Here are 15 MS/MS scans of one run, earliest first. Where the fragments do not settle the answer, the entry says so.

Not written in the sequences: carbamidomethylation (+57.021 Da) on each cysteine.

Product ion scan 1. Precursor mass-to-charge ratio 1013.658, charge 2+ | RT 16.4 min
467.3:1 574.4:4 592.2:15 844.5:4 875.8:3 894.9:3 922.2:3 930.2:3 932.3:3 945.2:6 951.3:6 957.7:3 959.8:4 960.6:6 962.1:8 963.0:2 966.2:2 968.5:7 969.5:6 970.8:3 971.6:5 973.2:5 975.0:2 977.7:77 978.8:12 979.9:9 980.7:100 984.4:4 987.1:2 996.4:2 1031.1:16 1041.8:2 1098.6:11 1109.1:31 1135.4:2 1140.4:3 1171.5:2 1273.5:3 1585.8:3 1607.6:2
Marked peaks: no ion series assigned
Match: not identified

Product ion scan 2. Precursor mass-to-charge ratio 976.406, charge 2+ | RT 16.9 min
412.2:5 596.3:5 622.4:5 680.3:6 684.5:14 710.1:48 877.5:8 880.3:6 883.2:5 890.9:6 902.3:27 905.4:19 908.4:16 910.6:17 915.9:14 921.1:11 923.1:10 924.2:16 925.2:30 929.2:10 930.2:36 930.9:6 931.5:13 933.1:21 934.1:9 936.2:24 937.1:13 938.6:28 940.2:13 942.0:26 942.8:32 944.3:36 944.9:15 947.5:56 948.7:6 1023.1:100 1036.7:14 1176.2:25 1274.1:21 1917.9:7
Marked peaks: no ion series assigned
Match: no peptide assigned

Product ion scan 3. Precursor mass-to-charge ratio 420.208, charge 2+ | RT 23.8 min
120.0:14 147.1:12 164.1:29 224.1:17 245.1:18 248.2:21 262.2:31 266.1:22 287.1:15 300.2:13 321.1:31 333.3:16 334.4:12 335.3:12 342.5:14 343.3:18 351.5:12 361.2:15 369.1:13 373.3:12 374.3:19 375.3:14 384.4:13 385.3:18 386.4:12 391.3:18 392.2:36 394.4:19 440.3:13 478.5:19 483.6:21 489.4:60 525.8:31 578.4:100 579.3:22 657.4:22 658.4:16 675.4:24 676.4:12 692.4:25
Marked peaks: y1 +K at 147.1 | y2 +T at 248.2 | y3 +L at 361.2 | y5 +GC at 578.4 | y6 +N at 692.4 | b2 +FN at 262.2 | y3-H2O at 343.3 | b2-NH3 at 245.1 | b6-H2O or y6-NH3 at 675.4 | y5 iso1 at 579.3
Match: FNGCLTK
Conf.: 85%
Also possible: another sequence or form (15%)

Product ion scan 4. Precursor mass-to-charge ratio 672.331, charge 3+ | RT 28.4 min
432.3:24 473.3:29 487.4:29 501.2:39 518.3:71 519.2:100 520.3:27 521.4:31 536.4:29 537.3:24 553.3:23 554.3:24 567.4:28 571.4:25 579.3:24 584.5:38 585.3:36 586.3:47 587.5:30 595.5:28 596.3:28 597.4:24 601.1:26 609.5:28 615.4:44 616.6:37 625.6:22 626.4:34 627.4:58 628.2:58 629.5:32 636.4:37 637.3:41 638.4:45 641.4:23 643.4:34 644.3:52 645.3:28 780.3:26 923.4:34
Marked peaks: y5 at 487.4 | y6 +Q at 615.4 | y14 2+ at 780.3 | y15 3+ +T at 554.3 | y17 2+ +GQ at 923.4 | b12 2+ at 636.4 | b6-NH3 at 553.3
Match: AVGQTIERDDSVEQSGAPR
Conf.: 40%
Also possible: another sequence or form (60%)

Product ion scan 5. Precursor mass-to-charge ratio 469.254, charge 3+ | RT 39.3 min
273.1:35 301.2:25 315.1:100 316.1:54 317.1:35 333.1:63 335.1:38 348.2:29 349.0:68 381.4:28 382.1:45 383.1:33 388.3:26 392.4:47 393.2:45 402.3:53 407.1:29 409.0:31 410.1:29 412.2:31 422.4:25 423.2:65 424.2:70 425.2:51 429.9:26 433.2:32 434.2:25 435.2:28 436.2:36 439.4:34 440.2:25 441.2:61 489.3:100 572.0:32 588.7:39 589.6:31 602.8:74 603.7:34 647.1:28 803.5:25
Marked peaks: y3 +RVK at 402.3 | y4 +S at 489.3 | y7 2+ +CDL at 439.4 | a3 at 301.2
Match: NITTVCDLSRVK
Conf.: 85%
Also possible: another sequence or form (15%)

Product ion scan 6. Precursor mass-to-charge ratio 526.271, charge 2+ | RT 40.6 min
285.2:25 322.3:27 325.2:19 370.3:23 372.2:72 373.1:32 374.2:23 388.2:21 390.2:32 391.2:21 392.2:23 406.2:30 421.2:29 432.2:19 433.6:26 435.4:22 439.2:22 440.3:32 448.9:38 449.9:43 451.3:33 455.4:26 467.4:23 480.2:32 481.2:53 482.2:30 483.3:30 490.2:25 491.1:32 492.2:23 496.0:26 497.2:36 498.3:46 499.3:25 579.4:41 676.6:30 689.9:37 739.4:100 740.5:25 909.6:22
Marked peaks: y2 +FR at 322.3 | y3 +V at 421.2 | y5 +SA at 579.4 | y6 +C at 739.4 | y6 2+ at 370.3 | y8 +GL at 909.6 | y9 2+ +A at 491.1 | a4 at 285.2 | y8 2+ or b5-H2O at 455.4 | y6 iso1 at 740.5
Match: AAGLCSAVFR
Conf.: 95%

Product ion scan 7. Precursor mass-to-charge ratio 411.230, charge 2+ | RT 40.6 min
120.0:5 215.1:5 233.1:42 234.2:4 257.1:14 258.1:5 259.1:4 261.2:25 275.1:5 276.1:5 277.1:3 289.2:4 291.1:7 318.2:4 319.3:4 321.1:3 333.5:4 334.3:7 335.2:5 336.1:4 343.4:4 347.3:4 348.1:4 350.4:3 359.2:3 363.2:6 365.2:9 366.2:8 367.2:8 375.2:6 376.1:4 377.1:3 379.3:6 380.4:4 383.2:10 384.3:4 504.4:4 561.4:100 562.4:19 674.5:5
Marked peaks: y4 at 504.4 | y5 +G at 561.4 | y6 +L at 674.5 | b2 +FL at 261.2 | b3 +G at 318.2 | a2 at 233.1 | y5 iso1 at 562.4
Match: FLGDLTR
Conf.: 65%
Also possible: another sequence or form (35%)

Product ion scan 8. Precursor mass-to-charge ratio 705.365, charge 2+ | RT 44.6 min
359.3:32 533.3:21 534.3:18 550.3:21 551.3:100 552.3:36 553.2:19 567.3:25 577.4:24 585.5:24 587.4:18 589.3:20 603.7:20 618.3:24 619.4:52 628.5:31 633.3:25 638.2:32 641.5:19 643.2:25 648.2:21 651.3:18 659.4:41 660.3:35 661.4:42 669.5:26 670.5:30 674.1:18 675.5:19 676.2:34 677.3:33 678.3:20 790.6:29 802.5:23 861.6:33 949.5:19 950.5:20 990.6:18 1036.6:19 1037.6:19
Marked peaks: y3 +LAR at 359.3 | y5 +SM at 577.4 | y6 +V at 676.2 | y7 +N at 790.6 | y8 +A at 861.6
Match: VFNSTANVSMLAR
Conf.: 55%
Also possible: another sequence or form (45%)

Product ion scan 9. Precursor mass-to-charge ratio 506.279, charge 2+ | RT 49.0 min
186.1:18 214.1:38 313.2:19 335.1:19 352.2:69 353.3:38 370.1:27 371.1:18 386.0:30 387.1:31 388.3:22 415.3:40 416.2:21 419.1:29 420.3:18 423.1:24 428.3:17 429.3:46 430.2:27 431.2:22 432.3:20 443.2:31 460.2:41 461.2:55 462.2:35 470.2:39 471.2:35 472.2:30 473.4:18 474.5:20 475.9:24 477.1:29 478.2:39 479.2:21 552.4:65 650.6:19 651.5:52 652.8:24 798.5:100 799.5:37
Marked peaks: y3 +YIK at 423.1 | y4 +E at 552.4 | y5 +V at 651.5 | y6 +F at 798.5 | b2 +VN at 214.1 | b4 +FV at 460.2 | a2 at 186.1 | y6 iso1 at 799.5
Match: VNFVEYIK
Conf.: 75%
Also possible: another sequence or form (25%)

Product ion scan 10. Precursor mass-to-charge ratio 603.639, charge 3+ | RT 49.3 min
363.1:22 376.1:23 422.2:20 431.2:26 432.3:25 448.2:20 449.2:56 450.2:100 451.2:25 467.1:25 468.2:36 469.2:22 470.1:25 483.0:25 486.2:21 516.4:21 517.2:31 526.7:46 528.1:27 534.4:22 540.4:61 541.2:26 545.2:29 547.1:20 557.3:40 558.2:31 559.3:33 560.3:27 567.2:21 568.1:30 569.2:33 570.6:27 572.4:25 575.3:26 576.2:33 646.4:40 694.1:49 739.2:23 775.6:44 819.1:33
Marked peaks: y5 at 559.3 | y6 +S at 646.4 | y8 2+ +TL at 431.2 | y11 2+ +PAD at 572.4 | y13 2+ +SR at 694.1 | y14 2+ +Y at 775.6 | y15 2+ +S at 819.1
Match: DGSYSRPADTLSEVLAK
Conf.: 85%
Also possible: another sequence or form (15%)

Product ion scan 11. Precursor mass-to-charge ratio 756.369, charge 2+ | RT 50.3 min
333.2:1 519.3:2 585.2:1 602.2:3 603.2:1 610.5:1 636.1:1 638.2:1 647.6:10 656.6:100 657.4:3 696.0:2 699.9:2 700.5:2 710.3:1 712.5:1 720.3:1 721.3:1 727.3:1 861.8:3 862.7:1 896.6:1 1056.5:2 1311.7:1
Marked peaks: y3 +GTR at 333.2 | y4 +W at 519.3 | y8 at 1056.5 | y11 2+ +PGT at 656.6 | y11-H2O 2+ at 647.6
Match: LSPGTCYTLWGTR
Conf.: 95%

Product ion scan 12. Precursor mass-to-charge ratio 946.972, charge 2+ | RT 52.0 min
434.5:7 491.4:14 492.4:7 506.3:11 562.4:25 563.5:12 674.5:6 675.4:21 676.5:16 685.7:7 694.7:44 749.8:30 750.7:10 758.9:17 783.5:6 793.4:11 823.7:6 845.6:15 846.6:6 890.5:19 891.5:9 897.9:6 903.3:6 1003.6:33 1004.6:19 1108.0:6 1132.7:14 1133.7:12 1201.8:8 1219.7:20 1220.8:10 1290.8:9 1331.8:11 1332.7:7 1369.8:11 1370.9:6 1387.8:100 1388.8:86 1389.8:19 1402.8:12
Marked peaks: no ion series assigned
Match: unassigned

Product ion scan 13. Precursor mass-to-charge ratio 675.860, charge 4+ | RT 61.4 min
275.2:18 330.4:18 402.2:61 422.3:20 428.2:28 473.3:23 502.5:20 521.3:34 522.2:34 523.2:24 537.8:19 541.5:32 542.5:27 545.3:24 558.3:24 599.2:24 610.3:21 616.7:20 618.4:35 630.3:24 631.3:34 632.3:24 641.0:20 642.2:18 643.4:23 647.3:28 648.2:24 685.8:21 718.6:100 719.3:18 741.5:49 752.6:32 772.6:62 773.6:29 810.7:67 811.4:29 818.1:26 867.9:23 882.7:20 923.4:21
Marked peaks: no ion series assigned
Match: not identified

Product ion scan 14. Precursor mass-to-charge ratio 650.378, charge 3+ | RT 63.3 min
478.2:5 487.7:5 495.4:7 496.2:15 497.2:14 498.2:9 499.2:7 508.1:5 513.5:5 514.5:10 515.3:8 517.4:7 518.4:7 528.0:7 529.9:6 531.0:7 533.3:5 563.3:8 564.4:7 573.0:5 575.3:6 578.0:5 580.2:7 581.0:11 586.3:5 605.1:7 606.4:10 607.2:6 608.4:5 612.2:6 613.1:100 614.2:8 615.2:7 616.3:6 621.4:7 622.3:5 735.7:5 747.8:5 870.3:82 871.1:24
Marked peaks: no ion series assigned
Match: unassigned

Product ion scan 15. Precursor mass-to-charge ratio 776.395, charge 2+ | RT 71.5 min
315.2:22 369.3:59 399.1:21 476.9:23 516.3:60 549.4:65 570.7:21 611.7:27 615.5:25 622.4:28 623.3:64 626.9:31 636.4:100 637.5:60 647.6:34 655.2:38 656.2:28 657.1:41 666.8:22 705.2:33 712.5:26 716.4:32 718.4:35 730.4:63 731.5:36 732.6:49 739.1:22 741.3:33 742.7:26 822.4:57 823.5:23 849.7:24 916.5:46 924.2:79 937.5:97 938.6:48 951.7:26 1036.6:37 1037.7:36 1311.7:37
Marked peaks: no ion series assigned
Match: no confident match

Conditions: Species: Trypanosoma cruzi Dm28c. Sample conditions: strain: Dm28c; genotype: wild type. For digestion, trypsin was used. MS instrument: LTQ Orbitrap XL ETD. Fragment tolerance: 0.5 m/z.